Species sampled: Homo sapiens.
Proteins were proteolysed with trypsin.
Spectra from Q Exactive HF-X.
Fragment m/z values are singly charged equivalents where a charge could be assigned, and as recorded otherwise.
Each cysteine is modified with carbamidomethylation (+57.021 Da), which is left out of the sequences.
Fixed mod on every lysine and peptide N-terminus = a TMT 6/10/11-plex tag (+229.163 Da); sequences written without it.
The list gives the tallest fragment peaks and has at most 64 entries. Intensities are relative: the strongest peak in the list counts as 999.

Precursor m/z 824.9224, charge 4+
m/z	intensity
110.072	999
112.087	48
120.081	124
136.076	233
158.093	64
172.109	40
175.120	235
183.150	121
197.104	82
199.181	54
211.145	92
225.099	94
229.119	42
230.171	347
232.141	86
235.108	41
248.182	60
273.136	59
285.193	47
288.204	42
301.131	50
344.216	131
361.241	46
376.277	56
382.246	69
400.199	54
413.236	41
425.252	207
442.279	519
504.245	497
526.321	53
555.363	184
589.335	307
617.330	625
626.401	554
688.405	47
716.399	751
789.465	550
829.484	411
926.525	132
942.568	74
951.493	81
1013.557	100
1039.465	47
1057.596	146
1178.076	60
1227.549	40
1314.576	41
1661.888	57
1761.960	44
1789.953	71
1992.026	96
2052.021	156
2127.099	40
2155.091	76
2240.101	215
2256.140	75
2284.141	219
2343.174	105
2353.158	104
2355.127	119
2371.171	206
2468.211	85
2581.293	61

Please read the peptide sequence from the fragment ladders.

Neutral precursor mass: 3295.660 Da, from m/z 824.9224 at charge 4+.

For the y series, read from the C-terminus and start from water plus a proton (19.018):
y1 175.120: +156.102 = R
y2 232.141: +57.021 = G
y4 442.279: +210.138 = a gap (could be L/I + P, in either order)
y5 555.363: +113.084 = L/I
y6 626.401: +71.038 = A
y7 789.465: +163.064 = Y
y8 926.525: +137.060 = H
y9 1013.557: +87.032 = S
y 2052.021: +1038.464 = an unassigned stretch
y 2240.101: +188.080 = a gap (could be G + M, or S + T, in either order)
y 2355.127: +115.026 = D
y 2468.211: +113.084 = L/I
y 2581.293: +113.082 = L/I
Taking the last y ion from MH+ leaves 715.37 = an unassigned stretch

b series read N-terminus first; origin at a proton (1.007):
b1 344.216: +343.209 = N with the terminal +229.16
b2 504.245: +160.029 = C(+57.02)
b3 617.330: +113.085 = L/I
b4 716.399: +99.069 = V
b5 829.484: +113.085 = L/I
b6 942.568: +113.084 = L/I
b7 1057.596: +115.028 = D
b 1661.888: +604.292 = an unassigned stretch
b 1789.953: +128.065 = Q
b 1992.026: +202.073 = a gap (could be A + M, or D + S, in either order)
b 2155.091: +163.065 = Y
b 2284.141: +129.050 = E
b 2371.171: +87.030 = S

Given the precursor mass, the b ion at 1661.888 and the y ion at 2052.021 break bonds that are 416.23 apart: an unassigned stretch

Putting the steps together: NCLVLLD(188.080 Da)(416.23 Da)Q(202.073 Da)YESHYAL(210.138 Da)GR. This is not a full sequence. L = Leu or Ile.

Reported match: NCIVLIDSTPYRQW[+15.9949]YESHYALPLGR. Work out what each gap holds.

ST accounts for the 188.080 gap (calc. 188.080).
PYR accounts for the 416.23 gap (calc. 416.217).
W[+15.9949] accounts for the 202.073 gap (calc. 202.074).
PL accounts for the 210.138 gap (calc. 210.137).
Its calculated mass is 3295.665 Da, and the precursor gives 3295.660.

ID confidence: 85%
Fragment assignments: imm. H (110.072), imm. R-NH3 (112.087), imm. Y (136.076), y1-NH3 (158.093), y1 (175.120), internal-LP-CO (183.150), internal-SH-CO (197.104), internal-LP (211.145), internal-SH (225.099), internal-ID (229.119), cleaved tag (230.171), y2 (232.141), internal-YA (235.108), internal-HY-CO (273.136), internal-HY (301.131), b1 (344.216), y4-NH3 (425.252), y4 (442.279), b2 (504.245), y5 (555.363), a3 (589.335), b3 (617.330), y6 (626.401), a4 (688.405), b4 (716.399), y7 (789.465), b5 (829.484), y8 (926.525), b6 (942.568), y9 (1013.557), b7 (1057.596), y19²⁺ (1178.076), b12 (1661.888), a13 (1761.960), b13 (1789.953), b14 (1992.026), y16 (2052.021), a15 (2127.099), b15 (2155.091), y18 (2240.101), a16 (2256.140), b16 (2284.141), a17 (2343.174), b17-H2O (2353.158), y19 (2355.127), b17 (2371.171), y20 (2468.211), y21 (2581.293)